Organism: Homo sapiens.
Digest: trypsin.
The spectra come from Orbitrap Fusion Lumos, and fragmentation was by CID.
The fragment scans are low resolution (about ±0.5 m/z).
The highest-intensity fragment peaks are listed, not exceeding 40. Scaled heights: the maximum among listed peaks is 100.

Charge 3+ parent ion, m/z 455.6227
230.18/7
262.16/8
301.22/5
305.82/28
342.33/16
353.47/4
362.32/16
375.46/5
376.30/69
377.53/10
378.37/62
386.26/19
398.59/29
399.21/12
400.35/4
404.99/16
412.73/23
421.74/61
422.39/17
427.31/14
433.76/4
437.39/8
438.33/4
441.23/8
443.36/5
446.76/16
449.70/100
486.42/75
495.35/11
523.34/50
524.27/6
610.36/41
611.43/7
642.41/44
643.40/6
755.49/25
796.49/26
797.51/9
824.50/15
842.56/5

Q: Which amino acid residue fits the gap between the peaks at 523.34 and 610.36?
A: Gap 87.02: serine (S), residue mass 87.03.

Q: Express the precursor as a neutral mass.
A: In daltons, 1363.846, from (m/z − 1.00728) × 3.

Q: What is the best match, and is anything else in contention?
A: (+229.16)-DALLLSFK(+229.16) (confident)

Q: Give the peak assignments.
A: 262.16 = y2 2+ | 305.82 = y3 2+ | 362.32 = y4 2+ | 376.30 = y1 | 378.37 = b5 2+ | 412.73 = b6-H2O 2+ | 421.74 = b6 2+ | 449.70 = parent-H2O 3+ | 486.42 = b7-H2O 2+ | 495.35 = b7 2+ | 523.34 = y2 | 524.27 = y2 isotope | 610.36 = y3 | 611.43 = y3 isotope | 642.41 = b4 | 643.40 = b4 isotope | 755.49 = b5 | 824.50 = b6-H2O | 842.56 = b6

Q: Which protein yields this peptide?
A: Cleavage and polyadenylation specificity factor subunit 1 (CPSF1, Q10570), residues 92 to 99.

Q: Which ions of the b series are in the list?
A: b4, b5, b6 and b7.

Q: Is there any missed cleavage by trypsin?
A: It has none.